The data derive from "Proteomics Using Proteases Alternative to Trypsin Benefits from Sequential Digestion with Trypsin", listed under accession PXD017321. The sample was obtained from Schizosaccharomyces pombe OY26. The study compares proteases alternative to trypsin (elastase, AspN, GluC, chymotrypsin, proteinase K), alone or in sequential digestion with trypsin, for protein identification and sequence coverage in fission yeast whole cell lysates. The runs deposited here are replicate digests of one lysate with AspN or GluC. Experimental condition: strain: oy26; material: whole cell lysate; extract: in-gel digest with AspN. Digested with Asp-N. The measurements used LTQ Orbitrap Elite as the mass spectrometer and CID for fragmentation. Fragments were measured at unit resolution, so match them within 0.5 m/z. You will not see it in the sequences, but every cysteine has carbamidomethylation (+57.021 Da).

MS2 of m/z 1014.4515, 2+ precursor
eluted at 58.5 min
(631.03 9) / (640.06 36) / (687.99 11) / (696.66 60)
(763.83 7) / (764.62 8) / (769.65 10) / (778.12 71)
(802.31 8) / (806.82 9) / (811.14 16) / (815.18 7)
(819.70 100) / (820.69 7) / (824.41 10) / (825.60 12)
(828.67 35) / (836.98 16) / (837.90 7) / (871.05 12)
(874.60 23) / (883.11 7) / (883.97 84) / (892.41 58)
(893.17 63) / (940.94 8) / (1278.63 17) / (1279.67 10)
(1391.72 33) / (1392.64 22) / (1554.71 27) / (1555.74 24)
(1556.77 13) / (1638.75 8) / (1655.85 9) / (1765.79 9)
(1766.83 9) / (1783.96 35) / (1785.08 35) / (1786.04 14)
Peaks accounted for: 631.03: b12-H2O^2, 640.06: b12^2, 696.66: b13^2, 764.62: y13^2, 778.12: b14^2, 824.41: b8, 828.67: b15^2, 892.41: b16^2, 940.94: b17^2, 1278.63: b12, 1279.67: b12 isotope, 1391.72: b13, 1392.64: b13 isotope, 1554.71: b14, 1555.74: b14 isotope, 1638.75: b15-NH3, 1655.85: b15, 1765.79: b16-H2O, 1783.96: b16, 1785.08: b16 isotope
ID: DGVDNSHVSHTELYTQPE, 90%
PTMs: none; Backbone bonds with an ion: 8 of 17; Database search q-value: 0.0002; From protein: Fructose-bisphosphate aldolase (fba1, P36580); Organism: Schizosaccharomyces pombe